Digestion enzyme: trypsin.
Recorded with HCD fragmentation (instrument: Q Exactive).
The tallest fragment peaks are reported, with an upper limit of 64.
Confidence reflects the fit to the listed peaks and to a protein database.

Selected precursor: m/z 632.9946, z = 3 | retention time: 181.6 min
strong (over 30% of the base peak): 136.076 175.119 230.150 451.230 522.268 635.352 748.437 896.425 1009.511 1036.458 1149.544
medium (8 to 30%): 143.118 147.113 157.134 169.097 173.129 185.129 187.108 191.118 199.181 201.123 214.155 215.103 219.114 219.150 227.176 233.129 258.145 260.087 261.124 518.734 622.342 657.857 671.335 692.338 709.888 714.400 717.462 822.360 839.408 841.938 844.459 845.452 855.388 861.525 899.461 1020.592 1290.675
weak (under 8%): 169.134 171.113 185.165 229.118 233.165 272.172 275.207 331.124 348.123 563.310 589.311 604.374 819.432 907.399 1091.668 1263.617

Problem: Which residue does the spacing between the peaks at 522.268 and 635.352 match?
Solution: The residue matching the gap of 113.084 is leucine or isoleucine (L/I), residue mass 113.084.

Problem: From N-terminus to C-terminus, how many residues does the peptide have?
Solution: Residue count: 16.

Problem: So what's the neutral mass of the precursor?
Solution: Neutral mass: 1895.962 Da; formula: (m/z − 1.00728) × 3.

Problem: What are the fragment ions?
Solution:
175.12,y1 +R
451.23,y3 +FE
522.27,y4 +A
635.35,y5 +L
748.44,y6 +L
861.53,y7 +L
1290.68,y11
709.89,y12++ +K
841.94,y14++ +YT
899.46,y15++ +D
215.10,b2 +VD
1036.46,b9
518.73,b9++
1149.54,b10 +L
187.11,a2
157.13,internal LA-CO
185.13,internal LA
191.12,internal AF-CO
199.18,internal LL-CO
219.11,internal AF
227.18,internal LL
230.15,internal TK
136.08,imm. Y

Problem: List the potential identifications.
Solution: VDYTKGNEELLLAFER (confidence 0.99)

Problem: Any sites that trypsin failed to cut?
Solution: The number of missed sites is 1: after K5.

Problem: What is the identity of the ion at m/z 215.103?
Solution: The peak at m/z 215.103 is b2: the first 2 residues (VD), charge 1+.

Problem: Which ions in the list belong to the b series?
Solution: b2, b9 and b10.

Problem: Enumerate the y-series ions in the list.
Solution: y1, y3, y4, y5, y6, y7, y11, y12, y14 and y15.